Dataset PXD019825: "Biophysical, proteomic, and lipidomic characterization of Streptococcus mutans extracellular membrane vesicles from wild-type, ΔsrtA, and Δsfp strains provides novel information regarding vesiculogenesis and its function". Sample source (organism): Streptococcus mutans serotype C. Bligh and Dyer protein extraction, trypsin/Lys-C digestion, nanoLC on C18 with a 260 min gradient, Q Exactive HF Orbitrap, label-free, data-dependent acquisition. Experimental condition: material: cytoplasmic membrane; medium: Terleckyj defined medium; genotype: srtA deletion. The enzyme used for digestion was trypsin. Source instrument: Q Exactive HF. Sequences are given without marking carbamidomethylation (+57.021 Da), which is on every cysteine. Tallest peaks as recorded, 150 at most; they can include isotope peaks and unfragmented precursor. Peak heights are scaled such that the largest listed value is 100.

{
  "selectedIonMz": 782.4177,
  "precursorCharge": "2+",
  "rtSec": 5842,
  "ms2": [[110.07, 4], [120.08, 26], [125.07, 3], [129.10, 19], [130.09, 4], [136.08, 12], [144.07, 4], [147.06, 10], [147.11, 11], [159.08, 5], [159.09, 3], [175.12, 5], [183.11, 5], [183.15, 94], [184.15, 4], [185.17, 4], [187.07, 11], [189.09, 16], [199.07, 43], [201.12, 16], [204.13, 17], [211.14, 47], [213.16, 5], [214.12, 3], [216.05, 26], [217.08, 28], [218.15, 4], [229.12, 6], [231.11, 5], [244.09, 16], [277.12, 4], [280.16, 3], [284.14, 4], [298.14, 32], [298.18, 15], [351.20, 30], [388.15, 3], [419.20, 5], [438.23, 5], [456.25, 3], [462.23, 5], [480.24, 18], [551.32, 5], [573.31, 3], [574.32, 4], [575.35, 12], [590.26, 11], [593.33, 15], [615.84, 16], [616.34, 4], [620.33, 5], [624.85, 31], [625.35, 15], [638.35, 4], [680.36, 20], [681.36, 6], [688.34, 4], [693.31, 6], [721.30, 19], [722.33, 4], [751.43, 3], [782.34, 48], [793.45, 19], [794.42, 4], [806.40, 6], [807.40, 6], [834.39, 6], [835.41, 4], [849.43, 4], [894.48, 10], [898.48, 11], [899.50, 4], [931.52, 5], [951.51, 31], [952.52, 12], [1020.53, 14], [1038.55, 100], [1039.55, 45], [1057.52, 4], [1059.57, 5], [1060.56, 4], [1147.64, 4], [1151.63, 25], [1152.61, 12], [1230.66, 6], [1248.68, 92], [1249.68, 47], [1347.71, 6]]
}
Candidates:
1. DTVPLSGTLSLEFGK, probability 99%
PTMs: none; Elemental formula: C70H114N16O24; Error: +1.1 ppm; Explained intensity: 73%; Bond coverage: 13 of 14; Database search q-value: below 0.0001; Organism: Streptococcus mutans; Observed mass: 1562.821 Da; Order taken from the database: D1-T2
Fragment matches:
  1038.55 y(10)
  183.15 int PL-CO
  1248.68 y(12)
  211.14 int PL
  1249.68 y(12) 13C
  1039.55 y(10) 13C
  199.07 b(2)-H2O
  298.14 b(3)-H2O
  624.85 y(12) 2+
  951.51 y(9)
  351.20 y(3)
  217.08 b(2)
  120.08 imm(F)
  1151.63 y(11)
  680.36 y(6)
  129.10 y(1)-H2O
  793.45 y(7)
  480.24 y(4)
  204.13 y(2)
  189.09 a(2)
  615.84 y(12)-H2O 2+
  201.12 int TV
  298.18 int TVP
  625.35 y(12) 2+ 13C
  593.33 y(5)
  1020.53 y(10)-H2O
  952.52 y(9) 13C
  147.11 y(1)
  894.48 y(8)
  681.36 y(6) 13C
  462.23 y(4)-H2O
  159.08 int GT
  183.11 int TV-H2O
  277.12 int EF
  616.34 y(12)-H2O 2+ 13C
  184.15 int PL-CO 13C
  130.09 y(1)-NH3
  280.16 int TVP-H2O
  456.25 int PLSGT